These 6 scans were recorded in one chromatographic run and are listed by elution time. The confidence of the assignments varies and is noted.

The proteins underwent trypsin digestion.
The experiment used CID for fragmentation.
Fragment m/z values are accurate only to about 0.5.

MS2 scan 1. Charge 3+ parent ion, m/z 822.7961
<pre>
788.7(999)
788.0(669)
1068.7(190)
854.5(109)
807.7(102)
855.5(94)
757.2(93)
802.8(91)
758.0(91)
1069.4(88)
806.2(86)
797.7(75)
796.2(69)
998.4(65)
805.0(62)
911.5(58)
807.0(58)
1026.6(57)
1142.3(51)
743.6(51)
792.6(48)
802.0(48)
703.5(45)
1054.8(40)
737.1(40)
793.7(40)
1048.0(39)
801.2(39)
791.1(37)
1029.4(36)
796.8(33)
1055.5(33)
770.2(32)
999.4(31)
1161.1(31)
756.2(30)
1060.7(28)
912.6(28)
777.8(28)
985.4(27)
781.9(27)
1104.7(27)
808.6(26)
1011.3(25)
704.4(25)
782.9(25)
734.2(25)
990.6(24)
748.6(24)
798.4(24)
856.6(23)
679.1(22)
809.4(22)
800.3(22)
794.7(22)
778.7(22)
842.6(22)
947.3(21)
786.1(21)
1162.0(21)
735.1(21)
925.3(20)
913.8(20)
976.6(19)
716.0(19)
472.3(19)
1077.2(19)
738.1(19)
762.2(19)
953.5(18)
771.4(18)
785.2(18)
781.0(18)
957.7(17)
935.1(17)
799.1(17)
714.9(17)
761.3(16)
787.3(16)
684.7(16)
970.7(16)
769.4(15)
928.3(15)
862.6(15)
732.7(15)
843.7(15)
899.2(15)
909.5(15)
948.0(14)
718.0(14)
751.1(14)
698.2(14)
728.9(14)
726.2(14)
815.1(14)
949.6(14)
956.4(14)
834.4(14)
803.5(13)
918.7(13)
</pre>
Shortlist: {"SGLTPLH[Carbamidomethyl]LVSQEGHVPVADVLIK": "less likely", "SGLTPLHLVSQEGH[Carbamidomethyl]VPVADVLIK": "less likely"}
The site of the modification is ambiguous.
Matched peaks under the best match: 854.5 = y(8) | 757.2 = y(7) or b(14)++

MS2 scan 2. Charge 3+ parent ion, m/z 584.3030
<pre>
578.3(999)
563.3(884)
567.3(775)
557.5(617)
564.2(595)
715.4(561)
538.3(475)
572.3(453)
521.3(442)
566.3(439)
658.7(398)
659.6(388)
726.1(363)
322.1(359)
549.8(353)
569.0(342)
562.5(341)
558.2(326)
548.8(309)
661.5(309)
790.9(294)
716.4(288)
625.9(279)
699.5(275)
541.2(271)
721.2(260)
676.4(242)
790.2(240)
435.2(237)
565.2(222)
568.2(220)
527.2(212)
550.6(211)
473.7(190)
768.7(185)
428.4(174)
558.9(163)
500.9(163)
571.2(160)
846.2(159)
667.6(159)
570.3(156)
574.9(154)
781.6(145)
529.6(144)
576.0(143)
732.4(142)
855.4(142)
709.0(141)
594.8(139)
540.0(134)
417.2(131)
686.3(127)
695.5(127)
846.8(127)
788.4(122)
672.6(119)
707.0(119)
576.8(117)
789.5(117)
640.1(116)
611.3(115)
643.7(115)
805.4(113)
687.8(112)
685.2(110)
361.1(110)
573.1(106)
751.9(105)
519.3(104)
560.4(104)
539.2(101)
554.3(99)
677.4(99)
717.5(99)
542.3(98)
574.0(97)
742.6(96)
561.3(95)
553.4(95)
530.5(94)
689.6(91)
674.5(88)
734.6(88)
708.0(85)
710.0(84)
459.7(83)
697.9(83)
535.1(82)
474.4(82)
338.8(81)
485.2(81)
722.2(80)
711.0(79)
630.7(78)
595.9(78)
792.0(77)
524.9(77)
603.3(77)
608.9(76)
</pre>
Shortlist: {"[Carbamidomethyl]-KMLDQC[Carbamidomethyl]LELQLFR": "about even", "KM[Carbamidomethyl]LDQC[Carbamidomethyl]LELQLFR": "less likely"}
The site of the modification is ambiguous.
Matched peaks under the best match: 322.1 = y(2) | 435.2 = y(3) | 563.3 = y(4) | 676.4 = y(5) | 805.4 = y(6) | 459.7 = y(7)++ | 540.0 = y(8)++ | 661.5 = y(10)++ | 538.3 = b(8)++ | 658.7 = b(10)++ | 715.4 = b(11)++ | 417.2 = b(6)++ or y(3)-H2O | 578.3 = prec-H2O+++ | 677.4 = y(5) iso1

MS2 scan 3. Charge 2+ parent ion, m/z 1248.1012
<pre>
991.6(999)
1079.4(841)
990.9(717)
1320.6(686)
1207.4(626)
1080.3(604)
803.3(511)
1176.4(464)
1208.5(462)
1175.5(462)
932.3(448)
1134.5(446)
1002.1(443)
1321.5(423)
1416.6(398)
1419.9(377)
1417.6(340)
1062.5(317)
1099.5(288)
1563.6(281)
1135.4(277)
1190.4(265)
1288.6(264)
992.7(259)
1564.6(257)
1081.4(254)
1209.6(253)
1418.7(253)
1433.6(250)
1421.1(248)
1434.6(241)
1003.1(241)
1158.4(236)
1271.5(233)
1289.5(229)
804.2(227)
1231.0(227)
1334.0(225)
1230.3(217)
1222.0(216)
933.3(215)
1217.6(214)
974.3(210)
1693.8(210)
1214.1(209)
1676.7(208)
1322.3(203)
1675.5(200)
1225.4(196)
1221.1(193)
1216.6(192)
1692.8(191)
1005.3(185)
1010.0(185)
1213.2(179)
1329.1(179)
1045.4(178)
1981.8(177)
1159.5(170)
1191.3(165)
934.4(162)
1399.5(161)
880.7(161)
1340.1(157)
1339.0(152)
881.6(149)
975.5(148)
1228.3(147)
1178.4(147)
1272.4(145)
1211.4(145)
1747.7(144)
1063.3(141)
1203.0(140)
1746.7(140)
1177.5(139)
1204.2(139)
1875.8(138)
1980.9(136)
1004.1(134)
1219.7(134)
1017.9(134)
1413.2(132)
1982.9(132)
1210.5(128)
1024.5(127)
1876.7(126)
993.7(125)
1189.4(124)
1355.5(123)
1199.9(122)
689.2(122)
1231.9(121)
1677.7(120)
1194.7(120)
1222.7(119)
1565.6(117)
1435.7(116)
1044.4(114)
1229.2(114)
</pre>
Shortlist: {"[Carbamidomethyl]-GTQLYEANQLLQFENNAEDLK": "less likely", "GTQLYE[Carbamidomethyl]ANQLLQFENNAEDLK": "less likely"}
The site of the modification is ambiguous.
Matched peaks under the best match: 689.2 = y(6) | 803.3 = y(7) | 932.3 = y(8) | 1079.4 = y(9) | 1207.4 = y(10) | 1320.6 = y(11) | 1433.6 = y(12) | 1746.7 = y(15) | 1875.8 = y(16) | 1062.5 = b(9) | 1175.5 = b(10) | 1288.6 = b(11) | 1416.6 = b(12) | 1563.6 = b(13) | 1692.8 = b(14) | 1189.4 = y(10)-H2O | 1044.4 = b(9)-H2O | 1045.4 = b(9)-NH3 | 1158.4 = b(10)-NH3 | 1271.5 = b(11)-NH3 | 804.2 = y(7) iso1 | 933.3 = y(8) iso1 | 1063.3 = b(9) iso1 | 1080.3 = y(9) iso1 | 1159.5 = b(10)-NH3 iso1 | 1208.5 = y(10) iso1 | 1272.4 = b(11)-NH3 iso1 | 1289.5 = b(11) iso1 | 1321.5 = y(11) iso1 | 1417.6 = b(12) iso1 | 1434.6 = y(12) iso1 | 1564.6 = b(13) iso1 | 1693.8 = b(14) iso1 | 1747.7 = y(15) iso1 | 1876.7 = y(16) iso1

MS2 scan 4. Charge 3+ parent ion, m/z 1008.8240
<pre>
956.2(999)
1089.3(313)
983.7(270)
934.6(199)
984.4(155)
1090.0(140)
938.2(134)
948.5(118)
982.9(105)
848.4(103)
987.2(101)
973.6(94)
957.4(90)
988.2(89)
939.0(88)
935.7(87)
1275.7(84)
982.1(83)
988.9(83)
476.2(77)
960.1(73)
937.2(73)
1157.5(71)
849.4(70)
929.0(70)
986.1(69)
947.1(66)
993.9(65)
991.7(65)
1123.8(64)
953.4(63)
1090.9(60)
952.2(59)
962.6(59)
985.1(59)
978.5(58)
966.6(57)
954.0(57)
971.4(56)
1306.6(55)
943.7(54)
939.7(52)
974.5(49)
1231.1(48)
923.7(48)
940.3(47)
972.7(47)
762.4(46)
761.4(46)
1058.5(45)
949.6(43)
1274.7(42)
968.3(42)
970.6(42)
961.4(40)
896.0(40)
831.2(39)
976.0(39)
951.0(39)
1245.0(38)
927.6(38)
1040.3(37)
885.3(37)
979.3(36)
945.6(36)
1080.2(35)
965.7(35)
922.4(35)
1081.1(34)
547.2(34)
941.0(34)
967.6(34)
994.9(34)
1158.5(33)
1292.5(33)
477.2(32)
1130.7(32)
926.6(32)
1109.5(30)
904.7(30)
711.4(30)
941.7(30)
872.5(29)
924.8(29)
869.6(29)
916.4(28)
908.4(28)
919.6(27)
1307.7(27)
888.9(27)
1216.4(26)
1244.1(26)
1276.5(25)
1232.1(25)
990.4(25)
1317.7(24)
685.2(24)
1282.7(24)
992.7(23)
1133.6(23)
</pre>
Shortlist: {"IFEC[Carbamidomethyl]QGLPIVN[Deamidated]GQC[Carbamidomethyl]DPYATVTLAGPFR": "about even", "IFEC[Carbamidomethyl]QGLPIVNGQ[Deamidated]C[Carbamidomethyl]DPYATVTLAGPFR": "less likely"}
The site of the modification is ambiguous.
Matched peaks under the best match: 476.2 = y(4) | 547.2 = y(5) | 761.4 = y(7) | 934.6 = y(17)++ | 984.4 = y(18)++ | 1089.3 = y(20)++ | 1058.5 = b(9) | 1157.5 = b(10) | 848.4 = b(7) or y(15)++ | 477.2 = y(4) iso1 | 1158.5 = b(10) iso1

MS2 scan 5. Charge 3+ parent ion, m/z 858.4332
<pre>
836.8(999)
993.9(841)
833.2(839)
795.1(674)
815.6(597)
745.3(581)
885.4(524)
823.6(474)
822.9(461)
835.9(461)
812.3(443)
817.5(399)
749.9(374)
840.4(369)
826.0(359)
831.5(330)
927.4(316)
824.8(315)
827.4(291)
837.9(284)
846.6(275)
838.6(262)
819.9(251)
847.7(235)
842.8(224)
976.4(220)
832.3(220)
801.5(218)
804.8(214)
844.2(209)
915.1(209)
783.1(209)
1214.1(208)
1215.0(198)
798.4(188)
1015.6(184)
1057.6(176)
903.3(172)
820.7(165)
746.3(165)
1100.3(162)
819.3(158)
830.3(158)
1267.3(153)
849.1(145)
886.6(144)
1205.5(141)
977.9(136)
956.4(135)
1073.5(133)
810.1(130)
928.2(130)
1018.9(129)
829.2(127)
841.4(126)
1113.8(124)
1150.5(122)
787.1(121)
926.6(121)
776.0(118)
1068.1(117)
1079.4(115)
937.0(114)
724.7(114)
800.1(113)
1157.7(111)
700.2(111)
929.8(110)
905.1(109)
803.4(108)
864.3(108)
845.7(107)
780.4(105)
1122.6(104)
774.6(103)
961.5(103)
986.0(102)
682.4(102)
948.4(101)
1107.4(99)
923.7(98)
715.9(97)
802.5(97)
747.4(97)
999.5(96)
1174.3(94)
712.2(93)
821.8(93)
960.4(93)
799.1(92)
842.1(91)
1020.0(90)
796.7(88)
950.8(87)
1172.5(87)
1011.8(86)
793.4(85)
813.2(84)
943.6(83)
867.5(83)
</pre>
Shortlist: {"[Carbamidomethyl]-LSLVC[Carbamidomethyl]DSAPGPITMDLTGDLEALK": "less likely"}
Matched peaks: 1205.5 = y(11) | 835.9 = y(16)++ | 832.3 = b(7) | 903.3 = b(8) | 943.6 = b(18)++ | 1157.7 = b(22)++ | 885.4 = b(8)-H2O | 745.3 = y(7) or b(6) | 915.1 = y(18)++ or b(17)++ | 886.6 = b(8)-H2O iso1

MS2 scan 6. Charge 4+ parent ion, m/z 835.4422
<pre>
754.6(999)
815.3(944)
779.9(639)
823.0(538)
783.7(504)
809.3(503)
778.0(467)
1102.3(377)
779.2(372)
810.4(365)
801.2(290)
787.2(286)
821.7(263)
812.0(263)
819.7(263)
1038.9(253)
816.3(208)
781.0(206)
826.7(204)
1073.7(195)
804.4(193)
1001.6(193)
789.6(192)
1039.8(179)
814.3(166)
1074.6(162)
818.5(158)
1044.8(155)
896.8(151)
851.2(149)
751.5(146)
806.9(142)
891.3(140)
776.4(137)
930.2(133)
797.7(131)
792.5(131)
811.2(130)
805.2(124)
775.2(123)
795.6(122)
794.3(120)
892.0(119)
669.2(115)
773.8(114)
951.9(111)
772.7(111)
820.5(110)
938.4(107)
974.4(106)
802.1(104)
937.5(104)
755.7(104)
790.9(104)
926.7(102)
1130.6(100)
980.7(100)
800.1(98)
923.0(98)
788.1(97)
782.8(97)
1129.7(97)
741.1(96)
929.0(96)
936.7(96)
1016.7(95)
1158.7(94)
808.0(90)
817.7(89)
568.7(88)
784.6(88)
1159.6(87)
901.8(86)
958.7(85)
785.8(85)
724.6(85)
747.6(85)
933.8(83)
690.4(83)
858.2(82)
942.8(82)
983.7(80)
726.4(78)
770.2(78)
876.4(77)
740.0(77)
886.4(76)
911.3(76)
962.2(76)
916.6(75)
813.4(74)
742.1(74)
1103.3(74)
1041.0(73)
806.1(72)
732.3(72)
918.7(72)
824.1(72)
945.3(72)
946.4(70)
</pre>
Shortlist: {"IRVENPNSLLDQSTALLTLWVD[Carbamidomethyl]REGENAK": "less likely", "IRVENPNSLLDQSTALLTLWVDRE[Carbamidomethyl]GENAK": "less likely", "IRVENPNSLLDQSTALLTLWVDREGE[Carbamidomethyl]NAK": "less likely"}
The site of the modification is ambiguous.
Matched peaks under the best match: 851.2 = y(14)++ | 886.4 = y(15)++ | 980.7 = y(17)++ | 1044.8 = y(18)++ | 1102.3 = y(19)++ | 1158.7 = y(20)++ | 876.4 = b(16)++ | 983.7 = b(18)++